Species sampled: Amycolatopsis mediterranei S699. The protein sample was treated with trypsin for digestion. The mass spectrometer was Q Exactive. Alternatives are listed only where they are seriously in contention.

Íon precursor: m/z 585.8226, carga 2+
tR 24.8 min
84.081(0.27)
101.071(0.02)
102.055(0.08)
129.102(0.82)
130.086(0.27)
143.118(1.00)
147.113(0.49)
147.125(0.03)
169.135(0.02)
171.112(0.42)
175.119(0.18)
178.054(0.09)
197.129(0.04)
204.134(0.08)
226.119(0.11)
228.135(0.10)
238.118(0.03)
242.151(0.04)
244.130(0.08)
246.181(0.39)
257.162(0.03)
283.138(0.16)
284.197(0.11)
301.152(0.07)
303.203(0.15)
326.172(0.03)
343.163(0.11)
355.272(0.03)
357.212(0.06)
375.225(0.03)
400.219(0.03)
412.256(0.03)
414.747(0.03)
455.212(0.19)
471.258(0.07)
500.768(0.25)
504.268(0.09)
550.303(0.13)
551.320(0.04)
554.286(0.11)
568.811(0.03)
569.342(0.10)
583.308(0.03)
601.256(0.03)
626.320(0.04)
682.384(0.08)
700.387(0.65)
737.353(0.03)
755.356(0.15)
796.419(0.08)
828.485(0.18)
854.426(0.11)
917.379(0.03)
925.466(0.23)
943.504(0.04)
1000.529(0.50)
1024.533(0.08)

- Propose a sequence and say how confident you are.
  AVGDKPVEEVK
Match confidence: 99%

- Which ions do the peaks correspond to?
  y1+ +K (147.113); y2+ +V (246.181); y3+ +E (375.225); y4+ +E (504.268); y6+ +PV (700.387); y7+ +K (828.485); y7++ (414.747); y8+ +D (943.504); y9+ +G (1000.529); y9++ (500.768); y10++ +V (550.303); b2+ +AV (171.112); b3+ +G (228.135); b4+ +D (343.163); b5+ +K (471.258); b8+ +PVE (796.419); b9+ +E (925.466); b10+ +V (1024.533); y1-H2O+ (129.102); y1-NH3+ (130.086); y3-H2O+ (357.212); y6-H2O+ (682.384); a2+ (143.118); int. PV-CO (169.135); int. PV (197.129); int. DK (244.130); int. GDK (301.152); int. PVE (326.172); int. VGDK (400.219); int. PVEE (455.212); int. PVEEV (554.286); imm K-NH3 (84.081); imm E (102.055)

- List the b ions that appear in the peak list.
  b2, b3, b4, b5, b8, b9 and b10.

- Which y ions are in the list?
  y1, y2, y3, y4, y6, y7, y8, y9 and y10.

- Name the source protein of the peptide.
  Thioredoxin reductase (RAM_07470, A0A9R0U6U9), residues 135 to 145.